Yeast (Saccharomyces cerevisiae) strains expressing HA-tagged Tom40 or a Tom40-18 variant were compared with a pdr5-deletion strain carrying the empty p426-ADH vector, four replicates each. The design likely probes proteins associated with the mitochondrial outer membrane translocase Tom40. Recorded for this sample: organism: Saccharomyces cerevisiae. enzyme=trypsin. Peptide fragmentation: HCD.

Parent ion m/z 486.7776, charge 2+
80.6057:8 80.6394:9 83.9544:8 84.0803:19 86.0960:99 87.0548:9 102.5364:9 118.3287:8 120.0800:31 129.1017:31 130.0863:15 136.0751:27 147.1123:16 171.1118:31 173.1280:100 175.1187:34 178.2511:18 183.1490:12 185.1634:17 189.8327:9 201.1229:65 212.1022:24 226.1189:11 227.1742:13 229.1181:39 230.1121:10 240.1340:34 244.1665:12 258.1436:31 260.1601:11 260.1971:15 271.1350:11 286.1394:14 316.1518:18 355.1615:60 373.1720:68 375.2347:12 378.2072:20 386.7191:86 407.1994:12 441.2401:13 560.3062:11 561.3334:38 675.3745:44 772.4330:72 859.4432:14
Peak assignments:
86.0960	Imm-L/I
87.0548	Imm-N
173.1280	a2
175.1187	y1
201.1229	b2
212.1022	int(PN)
375.2347	y3
378.2072	y7-NH3++
386.7191	y7++
561.3334	y5
675.3745	y6
772.4330	y7
Interpretation: SIPNSVSLR, probability 98%
Modifications: none | Precursor error: +0.7 ppm | Matched intensity: 47% | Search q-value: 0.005 | Stretches of unproven order: S1-I2, S5-V6, S7-L8